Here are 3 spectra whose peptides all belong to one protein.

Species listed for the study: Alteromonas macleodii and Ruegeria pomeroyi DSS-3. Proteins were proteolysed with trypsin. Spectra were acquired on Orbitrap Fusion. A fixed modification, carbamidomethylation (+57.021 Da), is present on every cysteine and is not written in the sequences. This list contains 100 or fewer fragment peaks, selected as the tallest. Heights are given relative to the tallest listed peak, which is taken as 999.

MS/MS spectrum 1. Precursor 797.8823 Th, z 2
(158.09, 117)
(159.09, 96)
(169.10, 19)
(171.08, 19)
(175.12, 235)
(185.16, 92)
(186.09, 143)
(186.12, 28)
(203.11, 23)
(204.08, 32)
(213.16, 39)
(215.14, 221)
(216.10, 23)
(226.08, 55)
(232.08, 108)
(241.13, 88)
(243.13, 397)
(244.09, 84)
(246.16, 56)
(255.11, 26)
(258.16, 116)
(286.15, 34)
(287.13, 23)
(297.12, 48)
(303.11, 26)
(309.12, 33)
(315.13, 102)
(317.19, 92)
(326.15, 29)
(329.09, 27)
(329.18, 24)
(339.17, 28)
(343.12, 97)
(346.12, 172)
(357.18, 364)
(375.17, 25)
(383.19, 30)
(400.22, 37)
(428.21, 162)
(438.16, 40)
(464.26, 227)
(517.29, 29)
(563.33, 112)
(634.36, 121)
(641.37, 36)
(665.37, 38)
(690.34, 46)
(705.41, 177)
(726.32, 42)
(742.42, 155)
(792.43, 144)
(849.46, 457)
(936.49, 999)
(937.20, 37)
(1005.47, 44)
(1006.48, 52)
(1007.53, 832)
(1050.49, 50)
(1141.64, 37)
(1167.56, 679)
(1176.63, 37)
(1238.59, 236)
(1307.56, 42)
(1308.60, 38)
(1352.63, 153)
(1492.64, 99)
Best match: LENACASGSAAVFAAR
Confidence: secure, 99%
Alternative assignments: none
Identified fragments: y(10) at 936.49, y(11) at 1007.53, y(12) at 1167.56, y(9) at 849.46, b(2) at 243.13, b(3) at 357.18, y(13) at 1238.59, y(1) at 175.12, y(4) at 464.26, a(2) at 215.14, y(7) at 705.41, internal NAC at 346.12, b(4) at 428.21, y(14) at 1352.63, y(8) at 792.43, internal NA at 186.09, y(6) at 634.36, y(1)-NH3 at 158.09, y(5) at 563.33, internal AC at 232.08, internal ENA at 315.13, y(3) at 317.19, internal EN at 244.09, y(2) at 246.16, internal EN-H2O at 226.08, internal ENA-H2O at 297.12, a(4) at 400.22, internal AC-CO at 204.08, b(3)-H2O at 339.17, internal ACA at 303.11, a(3) at 329.18, internal GSAA at 287.13, internal ASG at 216.10

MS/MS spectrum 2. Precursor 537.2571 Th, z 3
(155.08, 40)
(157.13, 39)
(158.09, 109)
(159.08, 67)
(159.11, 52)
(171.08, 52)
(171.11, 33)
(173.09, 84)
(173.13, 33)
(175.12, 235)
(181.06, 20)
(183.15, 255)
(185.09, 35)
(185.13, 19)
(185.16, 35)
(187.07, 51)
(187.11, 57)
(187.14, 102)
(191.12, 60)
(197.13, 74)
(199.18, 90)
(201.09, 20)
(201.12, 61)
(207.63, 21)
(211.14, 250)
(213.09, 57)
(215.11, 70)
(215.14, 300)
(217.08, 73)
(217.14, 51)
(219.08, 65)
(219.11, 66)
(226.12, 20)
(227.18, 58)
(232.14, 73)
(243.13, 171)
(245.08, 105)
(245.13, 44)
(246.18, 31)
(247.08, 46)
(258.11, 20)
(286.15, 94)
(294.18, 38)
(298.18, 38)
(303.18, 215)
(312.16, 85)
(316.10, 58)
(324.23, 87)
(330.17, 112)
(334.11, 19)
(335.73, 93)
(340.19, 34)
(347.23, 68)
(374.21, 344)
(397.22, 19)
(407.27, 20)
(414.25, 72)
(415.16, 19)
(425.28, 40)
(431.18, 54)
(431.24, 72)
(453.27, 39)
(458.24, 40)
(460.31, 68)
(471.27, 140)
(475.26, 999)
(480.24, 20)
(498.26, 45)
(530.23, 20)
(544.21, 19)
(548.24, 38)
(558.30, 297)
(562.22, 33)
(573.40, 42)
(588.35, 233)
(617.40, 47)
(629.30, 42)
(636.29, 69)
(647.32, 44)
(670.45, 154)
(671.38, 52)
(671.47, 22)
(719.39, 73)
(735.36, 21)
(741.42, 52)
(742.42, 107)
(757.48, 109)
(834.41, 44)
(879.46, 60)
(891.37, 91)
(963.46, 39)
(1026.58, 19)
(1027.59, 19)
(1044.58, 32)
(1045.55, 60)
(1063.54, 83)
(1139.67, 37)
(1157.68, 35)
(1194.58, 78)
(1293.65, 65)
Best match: LTDMSVEDMITAAGR
Confidence: secure, 99%
Alternative assignments: none
Identified fragments: y(5) at 475.26, y(4) at 374.21, b(2) at 215.14, y(1) at 175.12, y(6) at 588.35, y(3) at 303.18, b(3) at 330.17, y(1)-NH3 at 158.09, internal ED at 245.08, a(2) at 187.14, y(3)-NH3 at 286.15, b(8) at 891.37, b(3)-H2O at 312.16, internal TA at 173.09, b(2)-H2O at 197.13, internal TD at 217.08, y(2) at 232.14, y(7) at 719.39, y(2)-NH3 at 215.11, internal MS at 219.08, internal DMS-H2O at 316.10, internal SV at 187.11, internal SVED at 431.18, internal SV-CO at 159.11, internal MI-CO at 217.14, internal DM at 247.08, internal MI at 245.13, y(8) at 834.41, b(6)-H2O at 629.30, internal TA-H2O at 155.08, y(5)-NH3 at 458.24, y(9) at 963.46, b(5) at 548.24, b(5)-H2O at 530.23, internal DMS at 334.11
Looks chimeric with: IEPIIGTESPLLTVK, 3+, precursor 537.32. Ions: b(2) at 243.13, y(2) at 246.18, b(3) at 340.19, y(3) at 347.23, b(4) at 453.27, y(4) at 460.31, y(5) at 573.40, y(6) at 670.45, y(7) at 757.48, y(11) at 1157.68

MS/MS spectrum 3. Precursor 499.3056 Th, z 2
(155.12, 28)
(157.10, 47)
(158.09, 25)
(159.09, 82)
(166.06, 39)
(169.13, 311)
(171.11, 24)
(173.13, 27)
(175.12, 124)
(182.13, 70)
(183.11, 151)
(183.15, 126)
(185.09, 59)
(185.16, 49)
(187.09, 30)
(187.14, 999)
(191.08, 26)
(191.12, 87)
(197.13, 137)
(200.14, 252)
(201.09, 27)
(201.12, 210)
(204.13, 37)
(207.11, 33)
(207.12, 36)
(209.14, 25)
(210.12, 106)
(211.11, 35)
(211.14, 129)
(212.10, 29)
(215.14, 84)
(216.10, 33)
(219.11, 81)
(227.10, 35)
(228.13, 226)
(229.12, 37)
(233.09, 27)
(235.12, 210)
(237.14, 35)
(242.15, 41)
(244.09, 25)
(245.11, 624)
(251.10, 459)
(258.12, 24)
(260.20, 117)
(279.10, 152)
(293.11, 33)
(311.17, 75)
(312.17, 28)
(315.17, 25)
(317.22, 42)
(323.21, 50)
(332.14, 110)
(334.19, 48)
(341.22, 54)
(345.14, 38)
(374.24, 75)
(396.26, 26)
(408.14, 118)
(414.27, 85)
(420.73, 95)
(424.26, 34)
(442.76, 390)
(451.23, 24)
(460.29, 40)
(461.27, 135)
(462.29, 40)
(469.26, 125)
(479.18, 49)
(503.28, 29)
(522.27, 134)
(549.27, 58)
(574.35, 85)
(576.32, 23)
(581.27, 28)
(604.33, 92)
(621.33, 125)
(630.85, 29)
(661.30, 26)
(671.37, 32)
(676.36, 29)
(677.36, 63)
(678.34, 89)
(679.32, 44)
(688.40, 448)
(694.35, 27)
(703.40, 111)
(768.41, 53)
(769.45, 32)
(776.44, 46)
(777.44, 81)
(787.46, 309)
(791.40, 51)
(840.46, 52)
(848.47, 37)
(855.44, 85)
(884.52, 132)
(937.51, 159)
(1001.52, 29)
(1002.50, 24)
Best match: LPVNLSGGLK
Confidence: secure, 99%
Alternative assignments: none
Identified fragments: y(7) at 688.40, y(9)^2 at 442.76, y(8) at 787.46, internal GGL at 228.13, y(5) at 461.27, y(9) at 884.52, b(2) at 211.14, a(2) at 183.15, y(2) at 260.20, y(6) at 574.35, internal PVN at 311.17, y(4) at 374.24, y(3) at 317.22, b(4) at 424.26, y(7)-NH3 at 671.37, a(4) at 396.26, internal NLS at 315.17
Looks chimeric with: TIQVIPHVTNEIK, 3+, precursor 497.96. Ions: b(2) at 215.14, y(4) at 503.28, y(5) at 604.33, y(6) at 703.40, y(7) at 840.46, y(8) at 937.51

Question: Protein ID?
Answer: Thiolase family protein (SPO1013, Q5LUP0, Ruegeria pomeroyi).

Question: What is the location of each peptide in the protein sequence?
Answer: LTDMSVEDMITAAGR (15-29), LENACASGSAAVFAAR (79-94), LPVNLSGGLK (319-328).

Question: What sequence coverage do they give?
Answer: Residues covered: 41; residues in the protein: 386; coverage: 11%.